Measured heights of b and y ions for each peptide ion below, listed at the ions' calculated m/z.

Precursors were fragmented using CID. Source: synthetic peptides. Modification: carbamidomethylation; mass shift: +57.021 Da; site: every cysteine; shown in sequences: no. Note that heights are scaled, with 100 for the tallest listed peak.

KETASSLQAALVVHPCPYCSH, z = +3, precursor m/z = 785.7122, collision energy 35
Mz=243.109 abundance=3.1 annotation=y2
Mz=258.145 abundance=2.3 annotation=b2
Mz=259.134 abundance=0.9 annotation=b5 2+
Mz=332.131 abundance=0.3 annotation=y5 2+
Mz=359.193 abundance=1.6 annotation=b3
Mz=403.139 abundance=2.7 annotation=y3
Mz=412.147 abundance=1.8 annotation=y6 2+
Mz=423.222 abundance=2.6 annotation=b8 2+
Mz=430.230 abundance=3.4 annotation=b4
Mz=458.740 abundance=4.0 annotation=b9 2+
Mz=460.673 abundance=5.7 annotation=y7 2+
Mz=494.259 abundance=6.2 annotation=b10 2+
Mz=517.262 abundance=2.2 annotation=b5
Mz=529.203 abundance=7.8 annotation=y8 2+
Mz=550.801 abundance=4.2 annotation=b11 2+
Mz=566.203 abundance=3.5 annotation=y4
Mz=578.737 abundance=2.5 annotation=y9 2+
Mz=600.335 abundance=4.9 annotation=b12 2+
Mz=604.294 abundance=3.0 annotation=b6
Mz=628.271 abundance=7.3 annotation=y10 2+
Mz=649.869 abundance=2.2 annotation=b13 2+
Mz=663.255 abundance=23.2 annotation=y5
Mz=684.813 abundance=4.7 annotation=y11 2+
Mz=717.378 abundance=8.4 annotation=b7
Mz=718.399 abundance=20.3 annotation=b14 2+
Mz=720.332 abundance=12.2 annotation=y12 2+
Mz=755.850 abundance=8.3 annotation=y13 2+
Mz=819.879 abundance=11.3 annotation=y14 2+
Mz=823.286 abundance=7.5 annotation=y6
Mz=845.436 abundance=6.1 annotation=b8
Mz=846.941 abundance=12.3 annotation=b16 2+
Mz=876.421 abundance=12.6 annotation=y15 2+
Mz=895.467 abundance=0.7 annotation=b17 2+
Mz=916.473 abundance=6.6 annotation=b9
Mz=920.339 abundance=100.0 annotation=y7
Mz=963.453 abundance=33.3 annotation=y17 2+
Mz=976.999 abundance=12.1 annotation=b18 2+
Mz=987.511 abundance=8.5 annotation=b10
Mz=998.972 abundance=27.1 annotation=y18 2+
Mz=1049.496 abundance=68.5 annotation=y19 2+
Mz=1057.398 abundance=44.2 annotation=y8
Mz=1100.530 abundance=45.8 annotation=b20 2+
Mz=1100.595 abundance=45.8 annotation=b11
Mz=1114.017 abundance=67.7 annotation=y20 2+
Mz=1156.466 abundance=14.2 annotation=y9
Mz=1199.663 abundance=8.7 annotation=b12
Mz=1255.535 abundance=5.9 annotation=y10
Mz=1298.731 abundance=17.3 annotation=b13
Mz=1368.619 abundance=3.1 annotation=y11
Mz=1435.790 abundance=5.0 annotation=b14
Mz=1439.656 abundance=2.7 annotation=y12
Mz=1510.693 abundance=2.2 annotation=y13
Mz=1638.752 abundance=0.4 annotation=y14
Mz=1838.868 abundance=0.1 annotation=y16

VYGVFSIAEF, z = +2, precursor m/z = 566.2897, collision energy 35
Mz=166.086 abundance=23.5 annotation=y1
Mz=263.139 abundance=4.4 annotation=b2
Mz=295.129 abundance=9.9 annotation=y2
Mz=320.160 abundance=3.5 annotation=b3
Mz=366.166 abundance=45.4 annotation=y3
Mz=419.229 abundance=31.1 annotation=b4
Mz=479.250 abundance=24.4 annotation=y4
Mz=653.329 abundance=20.7 annotation=b6
Mz=713.350 abundance=44.5 annotation=y6
Mz=766.413 abundance=56.8 annotation=b7
Mz=812.419 abundance=1.8 annotation=y7
Mz=837.451 abundance=10.0 annotation=b8
Mz=869.440 abundance=1.9 annotation=y8
Mz=966.493 abundance=100.0 annotation=b9

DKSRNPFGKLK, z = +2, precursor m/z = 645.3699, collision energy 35
Mz=244.129 abundance=6.5 annotation=b2
Mz=260.197 abundance=6.7 annotation=y2
Mz=301.156 abundance=3.0 annotation=b5 2+
Mz=331.161 abundance=2.9 annotation=b3
Mz=345.221 abundance=3.5 annotation=y6 2+
Mz=349.683 abundance=1.1 annotation=b6 2+
Mz=388.292 abundance=1.6 annotation=y3
Mz=402.242 abundance=4.8 annotation=y7 2+
Mz=423.217 abundance=3.5 annotation=b7 2+
Mz=445.313 abundance=5.3 annotation=y4
Mz=451.728 abundance=3.8 annotation=b8 2+
Mz=480.293 abundance=6.7 annotation=y8 2+
Mz=487.262 abundance=9.3 annotation=b4
Mz=523.809 abundance=6.2 annotation=y9 2+
Mz=572.317 abundance=22.9 annotation=b10 2+
Mz=587.856 abundance=100.0 annotation=y10 2+
Mz=592.382 abundance=96.9 annotation=y5
Mz=601.305 abundance=41.5 annotation=b5
Mz=689.434 abundance=4.5 annotation=y6
Mz=698.358 abundance=5.6 annotation=b6
Mz=803.477 abundance=16.3 annotation=y7
Mz=845.426 abundance=8.0 annotation=b7
Mz=902.448 abundance=5.6 annotation=b8
Mz=959.578 abundance=1.6 annotation=y8
Mz=1030.543 abundance=7.5 annotation=b9
Mz=1046.611 abundance=6.4 annotation=y9
Mz=1143.627 abundance=17.6 annotation=b10

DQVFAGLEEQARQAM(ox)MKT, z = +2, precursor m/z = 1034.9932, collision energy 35
Mz=343.161 abundance=7.3 annotation=b3
Mz=379.201 abundance=3.5 annotation=y3
Mz=490.230 abundance=5.3 annotation=b4
Mz=526.236 abundance=7.5 annotation=y4
Mz=561.267 abundance=5.3 annotation=b5
Mz=597.273 abundance=4.4 annotation=y5
Mz=605.289 abundance=1.3 annotation=y10 2+
Mz=618.288 abundance=4.0 annotation=b6
Mz=669.811 abundance=1.9 annotation=y11 2+
Mz=672.831 abundance=1.4 annotation=b12 2+
Mz=725.332 abundance=4.9 annotation=y6
Mz=726.353 abundance=2.0 annotation=y12 2+
Mz=731.372 abundance=8.7 annotation=b7
Mz=736.860 abundance=3.4 annotation=b13 2+
Mz=754.863 abundance=6.4 annotation=y13 2+
Mz=772.379 abundance=11.9 annotation=b14 2+
Mz=790.382 abundance=9.5 annotation=y14 2+
Mz=845.896 abundance=10.5 annotation=b15 2+
Mz=860.415 abundance=14.3 annotation=b8
Mz=863.916 abundance=27.2 annotation=y15 2+
Mz=881.433 abundance=20.6 annotation=y7
Mz=911.417 abundance=10.9 annotation=b16 2+
Mz=913.450 abundance=15.6 annotation=y16 2+
Mz=952.470 abundance=22.0 annotation=y8
Mz=977.480 abundance=100.0 annotation=y17 2+
Mz=989.457 abundance=10.3 annotation=b9
Mz=1080.529 abundance=12.6 annotation=y9
Mz=1117.516 abundance=3.6 annotation=b10
Mz=1188.553 abundance=6.1 annotation=b11
Mz=1209.571 abundance=18.9 annotation=y10
Mz=1338.614 abundance=16.2 annotation=y11
Mz=1344.654 abundance=15.9 annotation=b12
Mz=1451.698 abundance=5.2 annotation=y12
Mz=1472.713 abundance=10.5 annotation=b13
Mz=1508.720 abundance=19.0 annotation=y13
Mz=1543.750 abundance=24.5 annotation=b14
Mz=1579.757 abundance=11.2 annotation=y14
Mz=1690.785 abundance=13.0 annotation=b15
Mz=1726.825 abundance=4.0 annotation=y15
Mz=1821.826 abundance=7.3 annotation=b16
Mz=1825.894 abundance=0.6 annotation=y16

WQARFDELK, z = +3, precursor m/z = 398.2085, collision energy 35
Mz=147.113 abundance=4.5 annotation=y1
Mz=195.123 abundance=0.1 annotation=y3 2+
Mz=252.637 abundance=0.1 annotation=y4 2+
Mz=260.197 abundance=52.1 annotation=y2
Mz=271.645 abundance=0.8 annotation=b4 2+
Mz=315.145 abundance=11.7 annotation=b2
Mz=345.180 abundance=0.5 annotation=b5 2+
Mz=386.182 abundance=8.4 annotation=b3
Mz=389.239 abundance=7.4 annotation=y3
Mz=402.693 abundance=0.8 annotation=b6 2+
Mz=404.222 abundance=2.2 annotation=y6 2+
Mz=439.740 abundance=67.1 annotation=y7 2+
Mz=467.214 abundance=35.6 annotation=b7 2+
Mz=503.769 abundance=100.0 annotation=y8 2+
Mz=504.266 abundance=100.0 annotation=y4
Mz=523.756 abundance=3.7 annotation=b8 2+
Mz=542.283 abundance=0.5 annotation=b4
Mz=651.335 abundance=0.7 annotation=y5
Mz=689.352 abundance=0.2 annotation=b5
Mz=804.379 abundance=0.5 annotation=b6
Mz=878.473 abundance=0.2 annotation=y7
Mz=933.421 abundance=0.7 annotation=b7

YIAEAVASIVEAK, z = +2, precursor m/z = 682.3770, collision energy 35
Mz=218.150 abundance=3.3 annotation=y2
Mz=277.155 abundance=20.0 annotation=b2
Mz=347.193 abundance=14.5 annotation=y3
Mz=348.192 abundance=12.6 annotation=b3
Mz=359.211 abundance=0.7 annotation=y7 2+
Mz=444.263 abundance=0.7 annotation=y9 2+
Mz=446.261 abundance=20.3 annotation=y4
Mz=477.234 abundance=14.6 annotation=b4
Mz=544.303 abundance=6.9 annotation=y11 2+
Mz=548.271 abundance=24.7 annotation=b5
Mz=559.345 abundance=17.4 annotation=y5
Mz=600.845 abundance=0.6 annotation=y12 2+
Mz=646.377 abundance=58.5 annotation=y6
Mz=647.340 abundance=46.0 annotation=b6
Mz=717.414 abundance=77.6 annotation=y7
Mz=718.377 abundance=39.9 annotation=b7
Mz=805.409 abundance=6.7 annotation=b8
Mz=816.483 abundance=53.8 annotation=y8
Mz=887.520 abundance=36.7 annotation=y9
Mz=918.493 abundance=8.7 annotation=b9
Mz=1016.562 abundance=23.6 annotation=y10
Mz=1017.562 abundance=27.5 annotation=b10
Mz=1087.599 abundance=100.0 annotation=y11
Mz=1146.604 abundance=6.9 annotation=b11
Mz=1200.683 abundance=2.2 annotation=y12
Mz=1217.641 abundance=5.3 annotation=b12

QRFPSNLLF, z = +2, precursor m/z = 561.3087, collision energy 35
Mz=166.086 abundance=3.6 annotation=y1
Mz=279.170 abundance=7.1 annotation=y2
Mz=285.167 abundance=1.6 annotation=b2
Mz=392.254 abundance=1.5 annotation=y3
Mz=422.227 abundance=25.2 annotation=b7 2+
Mz=432.235 abundance=3.6 annotation=b3
Mz=478.769 abundance=100.0 annotation=b8 2+
Mz=497.279 abundance=0.9 annotation=y8 2+
Mz=506.297 abundance=0.7 annotation=y4
Mz=529.288 abundance=3.4 annotation=b4
Mz=593.329 abundance=0.2 annotation=y5
Mz=616.320 abundance=0.4 annotation=b5
Mz=690.382 abundance=3.6 annotation=y6
Mz=730.363 abundance=1.9 annotation=b6
Mz=837.451 abundance=2.3 annotation=y7
Mz=843.447 abundance=16.0 annotation=b7
Mz=956.531 abundance=9.5 annotation=b8
Mz=993.552 abundance=0.4 annotation=y8

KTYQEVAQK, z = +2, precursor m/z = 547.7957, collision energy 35
Mz=223.142 abundance=0.8 annotation=y4 2+
Mz=230.150 abundance=4.5 annotation=b2
Mz=261.140 abundance=3.5 annotation=b4 2+
Mz=275.171 abundance=6.7 annotation=y2
Mz=325.661 abundance=0.9 annotation=b5 2+
Mz=346.208 abundance=13.6 annotation=y3
Mz=375.195 abundance=2.7 annotation=b6 2+
Mz=393.213 abundance=4.7 annotation=b3
Mz=433.224 abundance=5.6 annotation=y7 2+
Mz=445.277 abundance=23.9 annotation=y4
Mz=483.748 abundance=28.3 annotation=y8 2+
Mz=521.272 abundance=12.5 annotation=b4
Mz=574.320 abundance=17.4 annotation=y5
Mz=650.314 abundance=15.7 annotation=b5
Mz=702.378 abundance=21.2 annotation=y6
Mz=749.383 abundance=11.5 annotation=b6
Mz=820.420 abundance=22.0 annotation=b7
Mz=865.441 abundance=60.5 annotation=y7
Mz=948.479 abundance=39.6 annotation=b8
Mz=966.489 abundance=100.0 annotation=y8

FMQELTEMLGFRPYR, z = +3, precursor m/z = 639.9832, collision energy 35
Mz=279.116 abundance=4.0 annotation=b2
Mz=296.172 abundance=0.6 annotation=y4 2+
Mz=338.182 abundance=0.1 annotation=y2
Mz=369.706 abundance=0.9 annotation=y5 2+
Mz=398.217 abundance=3.9 annotation=y6 2+
Mz=407.175 abundance=3.2 annotation=b3
Mz=435.235 abundance=1.3 annotation=y3
Mz=454.759 abundance=1.3 annotation=y7 2+
Mz=520.279 abundance=6.4 annotation=y8 2+
Mz=536.217 abundance=3.6 annotation=b4
Mz=584.800 abundance=10.8 annotation=y9 2+
Mz=591.336 abundance=4.7 annotation=y4
Mz=635.324 abundance=1.4 annotation=y10 2+
Mz=649.301 abundance=1.1 annotation=b5
Mz=691.866 abundance=22.6 annotation=y11 2+
Mz=738.405 abundance=0.2 annotation=y5
Mz=742.357 abundance=0.5 annotation=b12 2+
Mz=750.349 abundance=1.0 annotation=b6
Mz=756.387 abundance=42.3 annotation=y12 2+
Mz=790.884 abundance=0.2 annotation=b13 2+
Mz=795.426 abundance=0.1 annotation=y6
Mz=820.417 abundance=100.0 annotation=y13 2+
Mz=879.392 abundance=0.5 annotation=b7
Mz=885.937 abundance=7.0 annotation=y14 2+
Mz=908.510 abundance=0.1 annotation=y7
Mz=1010.432 abundance=0.3 annotation=b8
Mz=1039.551 abundance=0.1 annotation=y8
Mz=1123.516 abundance=0.5 annotation=b9
Mz=1180.538 abundance=0.2 annotation=b10
Mz=1327.606 abundance=0.1 annotation=b11
Mz=1483.707 abundance=0.1 annotation=b12